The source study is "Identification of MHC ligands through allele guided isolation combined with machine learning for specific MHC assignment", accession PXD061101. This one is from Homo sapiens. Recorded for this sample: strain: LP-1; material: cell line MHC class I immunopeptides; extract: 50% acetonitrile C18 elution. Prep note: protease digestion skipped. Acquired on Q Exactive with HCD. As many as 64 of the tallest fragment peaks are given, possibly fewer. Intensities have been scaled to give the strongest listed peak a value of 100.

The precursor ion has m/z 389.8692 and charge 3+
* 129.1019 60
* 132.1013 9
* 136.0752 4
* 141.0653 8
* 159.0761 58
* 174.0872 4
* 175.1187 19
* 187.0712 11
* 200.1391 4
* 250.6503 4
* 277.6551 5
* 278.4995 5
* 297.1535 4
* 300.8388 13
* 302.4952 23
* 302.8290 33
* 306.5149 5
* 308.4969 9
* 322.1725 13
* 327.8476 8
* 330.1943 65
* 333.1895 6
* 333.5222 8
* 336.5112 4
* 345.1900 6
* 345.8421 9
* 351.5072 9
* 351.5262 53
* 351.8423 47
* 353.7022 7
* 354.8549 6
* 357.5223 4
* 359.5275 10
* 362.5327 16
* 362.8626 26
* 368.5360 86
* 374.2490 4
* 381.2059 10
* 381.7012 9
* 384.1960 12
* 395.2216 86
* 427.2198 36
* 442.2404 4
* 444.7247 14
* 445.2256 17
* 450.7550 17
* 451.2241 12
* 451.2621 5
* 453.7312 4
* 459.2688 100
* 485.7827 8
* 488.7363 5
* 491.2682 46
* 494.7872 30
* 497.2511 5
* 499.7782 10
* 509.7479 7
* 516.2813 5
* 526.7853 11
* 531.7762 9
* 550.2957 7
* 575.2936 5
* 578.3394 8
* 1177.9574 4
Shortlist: {"DAKM[+15.9949]RVFER": 0.99}
Modifications: oxidation on M4 | Monoisotopic mass: 1166.5866 Da | Precursor mass error: -0.7 ppm | Share of listed intensity explained: 52% | Protein match: Phagosome assembly factor 1 (PHAF1, Q9BSU1) | Organism: Homo sapiens
Peak labels: 159.0761 = a2, 175.1187 = y1, 187.0712 = b2, 297.1535 = b3-H2O, 327.8476 = y7 3+, 345.1900 = y5-NH3 2+, 351.5262 = y8 3+, 353.7022 = y5 2+, 368.5360 = precursor-CH4SO 3+, 384.1960 = precursor-NH3 3+, 395.2216 = y6-CH4SO 2+, 427.2198 = y6 2+, 451.2241 = y3, 459.2688 = y7-CH4SO 2+, 488.7363 = b8-NH3 2+, 491.2682 = y7 2+, 494.7872 = y8-CH4SO 2+, 526.7853 = y8 2+, 550.2957 = y4